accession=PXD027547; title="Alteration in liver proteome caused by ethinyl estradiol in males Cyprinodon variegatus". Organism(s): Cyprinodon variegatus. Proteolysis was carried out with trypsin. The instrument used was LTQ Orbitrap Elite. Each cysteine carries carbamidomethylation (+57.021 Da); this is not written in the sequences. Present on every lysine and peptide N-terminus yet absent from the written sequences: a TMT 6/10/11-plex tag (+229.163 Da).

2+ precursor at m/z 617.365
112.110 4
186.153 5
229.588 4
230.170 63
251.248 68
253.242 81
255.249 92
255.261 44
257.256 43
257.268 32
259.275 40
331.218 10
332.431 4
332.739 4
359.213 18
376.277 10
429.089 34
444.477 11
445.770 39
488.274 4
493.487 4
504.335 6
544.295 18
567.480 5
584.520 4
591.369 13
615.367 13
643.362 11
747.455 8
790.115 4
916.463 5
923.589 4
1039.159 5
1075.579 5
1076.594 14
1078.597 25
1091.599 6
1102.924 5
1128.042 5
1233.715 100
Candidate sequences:
#1 EQGVSQK (90%)
Modified residues: only the fixed ones
Formula: C47[13C]8H94N12[15N]2O17
Calculated mass: 1232.7130 Da
Explained intensity: 31%
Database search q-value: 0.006
Source protein: Solute carrier family 16 member 10 (A0A3Q2DLQ4)
Protein positions: 174-180
Taxon: Cyprinodon variegatus
Observed mass: 1232.715 Da
Order not fixed by the main ion series: none
Peak identities: y1 (376.277), y2 (504.335), y3 (591.369), y5 (747.455), b1 (359.213), b3 (544.295), b4 (643.362), a1 (331.218), a4 (615.367), p (1233.715), tag ion (230.170)